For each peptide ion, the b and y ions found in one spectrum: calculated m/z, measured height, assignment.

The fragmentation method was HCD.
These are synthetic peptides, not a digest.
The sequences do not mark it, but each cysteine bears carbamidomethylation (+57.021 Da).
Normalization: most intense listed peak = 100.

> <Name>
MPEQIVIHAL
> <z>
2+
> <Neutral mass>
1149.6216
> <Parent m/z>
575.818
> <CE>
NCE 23
mz:132.102 | relInt:2 | label:y1
mz:203.139 | relInt:6 | label:y2
mz:229.101 | relInt:6 | label:b2
mz:340.198 | relInt:15 | label:y3
mz:358.143 | relInt:9 | label:b3
mz:453.282 | relInt:9 | label:y4
mz:461.771 | relInt:4 | label:y8++
mz:474.752 | relInt:54 | label:b8++
mz:486.202 | relInt:8 | label:b4
mz:510.298 | relInt:100 | label:y9++
mz:552.350 | relInt:18 | label:y5
mz:599.286 | relInt:9 | label:b5
mz:665.434 | relInt:12 | label:y6
mz:698.354 | relInt:7 | label:b6
mz:793.493 | relInt:8 | label:y7
mz:811.438 | relInt:12 | label:b7
mz:922.536 | relInt:14 | label:y8
mz:948.497 | relInt:5 | label:b8
mz:1019.588 | relInt:17 | label:y9

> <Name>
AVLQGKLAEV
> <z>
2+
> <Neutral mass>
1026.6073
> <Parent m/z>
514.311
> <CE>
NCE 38
mz:118.086 | relInt:30 | label:y1
mz:171.113 | relInt:100 | label:b2
mz:247.129 | relInt:7 | label:y2
mz:284.197 | relInt:14 | label:b3
mz:318.166 | relInt:3 | label:y3
mz:391.250 | relInt:8 | label:b8++
mz:412.255 | relInt:2 | label:b4
mz:431.250 | relInt:2 | label:y4
mz:559.345 | relInt:11 | label:y5
mz:597.372 | relInt:3 | label:b6
mz:616.366 | relInt:55 | label:y6
mz:710.456 | relInt:8 | label:b7
mz:744.425 | relInt:14 | label:y7
mz:781.493 | relInt:4 | label:b8
mz:857.509 | relInt:11 | label:y8

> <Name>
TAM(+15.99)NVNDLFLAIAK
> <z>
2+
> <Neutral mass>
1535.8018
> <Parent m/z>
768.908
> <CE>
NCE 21
mz:147.113 | relInt:6 | label:y1
mz:173.092 | relInt:4 | label:b2
mz:218.150 | relInt:37 | label:y2
mz:320.127 | relInt:9 | label:b3
mz:331.234 | relInt:19 | label:y3
mz:402.271 | relInt:19 | label:y4
mz:434.170 | relInt:11 | label:b4
mz:515.355 | relInt:12 | label:y5
mz:533.239 | relInt:41 | label:b5
mz:647.282 | relInt:4 | label:b6
mz:662.424 | relInt:13 | label:y6
mz:682.866 | relInt:100 | label:y12++
mz:718.384 | relInt:10 | label:y13++
mz:762.309 | relInt:4 | label:b7
mz:775.508 | relInt:9 | label:y7
mz:875.393 | relInt:4 | label:b8
mz:890.535 | relInt:12 | label:y8
mz:1004.578 | relInt:75 | label:y9
mz:1022.461 | relInt:4 | label:b9
mz:1103.646 | relInt:12 | label:y10
mz:1135.545 | relInt:5 | label:b10
mz:1206.582 | relInt:8 | label:b11
mz:1217.689 | relInt:28 | label:y11
mz:1319.666 | relInt:9 | label:b12
mz:1364.724 | relInt:3 | label:y12
mz:1390.703 | relInt:2 | label:b13

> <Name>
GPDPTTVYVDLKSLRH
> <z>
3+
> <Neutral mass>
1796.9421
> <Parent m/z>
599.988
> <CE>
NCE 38
mz:155.081 | relInt:100 | label:b2
mz:156.077 | relInt:50 | label:y1
mz:256.651 | relInt:1 | label:y4++
mz:270.108 | relInt:98 | label:b3
mz:312.178 | relInt:11 | label:y2
mz:320.698 | relInt:10 | label:y5++
mz:367.161 | relInt:4 | label:b4
mz:377.240 | relInt:19 | label:y6++
mz:425.262 | relInt:12 | label:y3
mz:434.754 | relInt:8 | label:y7++
mz:468.209 | relInt:1 | label:b5
mz:484.288 | relInt:11 | label:y8++
mz:512.294 | relInt:75 | label:y4
mz:565.819 | relInt:27 | label:y9++
mz:569.257 | relInt:2 | label:b6
mz:615.354 | relInt:15 | label:y10++
mz:640.389 | relInt:42 | label:y5
mz:665.878 | relInt:15 | label:y11++
mz:668.325 | relInt:3 | label:b7
mz:716.401 | relInt:13 | label:y12++
mz:753.473 | relInt:53 | label:y6
mz:764.928 | relInt:16 | label:y13++
mz:822.441 | relInt:2 | label:y14++
mz:868.500 | relInt:64 | label:y7
mz:967.568 | relInt:51 | label:y8
mz:1130.632 | relInt:77 | label:y9
mz:1229.700 | relInt:19 | label:y10
mz:1330.748 | relInt:12 | label:y11
mz:1431.795 | relInt:6 | label:y12

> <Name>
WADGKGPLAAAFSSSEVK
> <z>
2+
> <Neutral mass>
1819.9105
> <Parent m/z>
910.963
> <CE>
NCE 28
mz:147.113 | relInt:8 | label:y1
mz:246.181 | relInt:21 | label:y2
mz:258.124 | relInt:10 | label:b2
mz:373.151 | relInt:12 | label:b3
mz:375.224 | relInt:2 | label:y3
mz:430.172 | relInt:15 | label:b4
mz:462.256 | relInt:7 | label:y4
mz:549.288 | relInt:9 | label:y5
mz:558.267 | relInt:45 | label:b5
mz:615.289 | relInt:29 | label:b6
mz:636.320 | relInt:18 | label:y6
mz:696.380 | relInt:12 | label:y14++
mz:724.891 | relInt:47 | label:y15++
mz:782.404 | relInt:42 | label:y16++
mz:783.388 | relInt:17 | label:y7
mz:788.376 | relInt:5 | label:b16++
mz:817.923 | relInt:15 | label:y17++
mz:825.425 | relInt:11 | label:b8
mz:837.910 | relInt:4 | label:b17++
mz:854.425 | relInt:23 | label:y8
mz:896.462 | relInt:16 | label:b9
mz:925.463 | relInt:34 | label:y9
mz:967.500 | relInt:11 | label:b10
mz:996.500 | relInt:24 | label:y10
mz:1038.537 | relInt:10 | label:b11
mz:1185.605 | relInt:10 | label:b12
mz:1206.636 | relInt:40 | label:y12
mz:1263.658 | relInt:100 | label:y13
mz:1272.637 | relInt:2 | label:b13
mz:1448.774 | relInt:4 | label:y15
mz:1563.801 | relInt:2 | label:y16
mz:1575.744 | relInt:6 | label:b16

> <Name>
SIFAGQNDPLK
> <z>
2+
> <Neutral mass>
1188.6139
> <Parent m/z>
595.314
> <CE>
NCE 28
mz:147.113 | relInt:7 | label:y1
mz:201.123 | relInt:41 | label:b2
mz:260.197 | relInt:2 | label:y2
mz:348.192 | relInt:22 | label:b3
mz:357.250 | relInt:26 | label:y3
mz:419.229 | relInt:4 | label:b4
mz:421.722 | relInt:3 | label:y8++
mz:472.277 | relInt:5 | label:y4
mz:495.256 | relInt:35 | label:y9++
mz:551.798 | relInt:2 | label:y10++
mz:586.320 | relInt:12 | label:y5
mz:714.378 | relInt:8 | label:y6
mz:771.400 | relInt:93 | label:y7
mz:833.379 | relInt:1 | label:b8
mz:842.437 | relInt:77 | label:y8
mz:989.505 | relInt:100 | label:y9

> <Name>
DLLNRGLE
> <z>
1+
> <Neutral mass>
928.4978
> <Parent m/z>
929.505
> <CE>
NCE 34
mz:148.060 | relInt:2 | label:y1
mz:229.118 | relInt:22 | label:b2
mz:261.145 | relInt:1 | label:y2
mz:318.166 | relInt:1 | label:y3
mz:342.202 | relInt:11 | label:b3
mz:456.245 | relInt:4 | label:b4
mz:474.267 | relInt:7 | label:y4
mz:588.310 | relInt:6 | label:y5
mz:612.346 | relInt:28 | label:b5
mz:669.368 | relInt:6 | label:b6
mz:701.394 | relInt:5 | label:y6
mz:782.452 | relInt:11 | label:b7
mz:814.478 | relInt:100 | label:y7